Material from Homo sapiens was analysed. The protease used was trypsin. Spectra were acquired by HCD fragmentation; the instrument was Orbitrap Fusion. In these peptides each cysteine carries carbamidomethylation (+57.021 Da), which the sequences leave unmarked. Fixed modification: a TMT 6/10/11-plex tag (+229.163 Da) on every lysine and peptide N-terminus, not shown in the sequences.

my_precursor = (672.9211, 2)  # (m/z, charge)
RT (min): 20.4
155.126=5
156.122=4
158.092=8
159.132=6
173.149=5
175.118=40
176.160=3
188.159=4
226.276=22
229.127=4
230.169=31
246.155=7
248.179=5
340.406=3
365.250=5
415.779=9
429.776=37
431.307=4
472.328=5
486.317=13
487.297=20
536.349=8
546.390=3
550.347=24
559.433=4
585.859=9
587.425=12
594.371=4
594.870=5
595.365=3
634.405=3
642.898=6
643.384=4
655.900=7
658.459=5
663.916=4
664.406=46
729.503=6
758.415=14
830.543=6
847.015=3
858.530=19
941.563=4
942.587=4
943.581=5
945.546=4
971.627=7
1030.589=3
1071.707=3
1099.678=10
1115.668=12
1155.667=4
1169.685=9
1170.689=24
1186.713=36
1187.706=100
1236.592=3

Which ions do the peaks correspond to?
175.118: y(1) +R | 246.155: y(2) +A | 487.297: y(4) +LQ | 758.415: y(7) +AAE | 587.425: b(1) +K | 658.459: b(2) +A | 729.503: b(3) +A | 858.530: b(4) +E | 429.776: b(4) 2+ | 971.627: b(5) +L | 486.317: b(5) 2+ | 1099.678: b(6) +Q | 550.347: b(6) 2+ | 585.859: b(7) 2+ +A | 158.092: y(1)-NH3 | 229.127: y(2)-NH3 | 559.433: a(1) | 830.543: a(4) | 663.916: parent-H2O 2+ | 664.406: parent-NH3 2+ | 230.169: intact tag

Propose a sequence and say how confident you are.
KAAELQAR - firm, 99%

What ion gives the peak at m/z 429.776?
The ion b(4) 2+ gives the peak at m/z 429.776; it corresponds to the first 4 residues (KAAE), charge 2+.

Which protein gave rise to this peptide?
U4/U6 small nuclear ribonucleoprotein Prp3 (PRPF3, O43395), residues 205 to 212.

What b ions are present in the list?
b1, b2, b3, b4, b5, b6 and b7.